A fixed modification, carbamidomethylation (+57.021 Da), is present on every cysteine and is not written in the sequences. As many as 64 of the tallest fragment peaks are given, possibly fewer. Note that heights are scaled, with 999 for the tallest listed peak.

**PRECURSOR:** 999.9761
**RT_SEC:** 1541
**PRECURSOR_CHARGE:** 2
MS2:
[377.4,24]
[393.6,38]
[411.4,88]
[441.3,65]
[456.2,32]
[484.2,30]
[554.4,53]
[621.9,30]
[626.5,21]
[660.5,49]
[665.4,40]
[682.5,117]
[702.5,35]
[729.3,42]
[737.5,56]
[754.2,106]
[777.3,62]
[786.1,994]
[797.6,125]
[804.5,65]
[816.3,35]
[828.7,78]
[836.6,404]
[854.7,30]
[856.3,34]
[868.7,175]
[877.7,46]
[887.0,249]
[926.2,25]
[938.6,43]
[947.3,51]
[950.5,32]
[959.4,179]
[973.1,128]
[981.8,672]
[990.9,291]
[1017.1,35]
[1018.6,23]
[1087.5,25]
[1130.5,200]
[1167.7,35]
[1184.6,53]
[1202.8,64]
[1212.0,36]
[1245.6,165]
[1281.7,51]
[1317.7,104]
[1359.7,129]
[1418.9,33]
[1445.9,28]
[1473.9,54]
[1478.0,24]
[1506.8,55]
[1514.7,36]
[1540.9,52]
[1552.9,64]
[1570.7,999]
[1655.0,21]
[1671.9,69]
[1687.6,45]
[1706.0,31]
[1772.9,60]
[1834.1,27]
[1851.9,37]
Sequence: LLTTPNNDFDADQLM(ox)FK
Chance of being right: 99%
Formula: C88H135N21O30S
Mass error: -1.4 ppm
Intensity explained: 67%
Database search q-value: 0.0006
Order not shown by the fragments: F9-D10, F16-K17
Fragment annotation:
411.4 b4-H2O+
441.3 y3+
554.4 y4+
665.4 y5-NH3+
682.5 y5+
754.2 b7+
786.1 y13++
797.6 y6+
836.6 y14++
868.7 y7+
887.0 y15++
990.9 parent-H2O++
1130.5 y9+
1184.6 b11-H2O+
1202.8 b11+
1245.6 y10+
1317.7 b12+
1359.7 y11+
1445.9 b13+
1473.9 y12+
1540.9 b14-H2O+
1552.9 y13-H2O+
1570.7 y13+
1671.9 y14+
1706.0 b15+
1772.9 y15+

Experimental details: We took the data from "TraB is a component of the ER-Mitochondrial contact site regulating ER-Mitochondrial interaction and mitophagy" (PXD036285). The origin of the sample is Arabidopsis thaliana. Sample details: material: cell suspension culture; strain: PSB-D. Digestion: trypsin. Acquisition was done on LTQ Orbitrap Velos. Low-resolution MS/MS; allow 0.5 m/z on fragment masses.